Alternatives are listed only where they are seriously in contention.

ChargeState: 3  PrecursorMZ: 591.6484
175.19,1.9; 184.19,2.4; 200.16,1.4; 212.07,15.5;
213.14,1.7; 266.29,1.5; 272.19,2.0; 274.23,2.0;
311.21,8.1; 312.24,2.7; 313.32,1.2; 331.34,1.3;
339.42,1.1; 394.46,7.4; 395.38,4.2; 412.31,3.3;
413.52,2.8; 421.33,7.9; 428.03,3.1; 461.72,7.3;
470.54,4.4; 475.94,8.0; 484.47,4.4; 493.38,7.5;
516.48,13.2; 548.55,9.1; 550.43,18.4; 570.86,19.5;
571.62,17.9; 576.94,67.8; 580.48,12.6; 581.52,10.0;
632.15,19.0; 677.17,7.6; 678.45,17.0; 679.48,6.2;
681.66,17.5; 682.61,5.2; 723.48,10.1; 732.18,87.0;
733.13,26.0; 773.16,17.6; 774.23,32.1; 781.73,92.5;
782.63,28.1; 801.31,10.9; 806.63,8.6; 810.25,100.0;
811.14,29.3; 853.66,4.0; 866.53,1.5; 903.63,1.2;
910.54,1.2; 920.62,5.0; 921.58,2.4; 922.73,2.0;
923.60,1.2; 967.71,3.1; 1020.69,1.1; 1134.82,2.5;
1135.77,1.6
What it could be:
- (cam)-PGVTVKDVNQQEFVR, more likely than not
Peak identities:
m/z 184.19: a2
m/z 212.07: b2
m/z 311.21: b3
m/z 412.31: b4
m/z 421.33: y3
m/z 484.47: b9 2+
m/z 493.38: b5-H2O
m/z 548.55: b10 2+
m/z 550.43: y4
m/z 632.15: y10 2+
m/z 677.17: b12 2+
m/z 678.45: y5
m/z 679.48: y5 M+1
m/z 681.66: y11 2+
m/z 732.18: y12 2+
m/z 781.73: y13 2+
m/z 806.63: y6
m/z 810.25: y14 2+
m/z 853.66: b8
m/z 920.62: y7
m/z 921.58: y7 M+1
m/z 967.71: b9
m/z 1134.82: y9
m/z 1135.77: y9 M+1

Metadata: Species listed for the study: Homo sapiens and Mus musculus. Sample details: method: CID, ion trap MS/MS peak list (MaxQuant). Enzyme used for proteolysis: trypsin. Fragment tolerance: 0.5 m/z.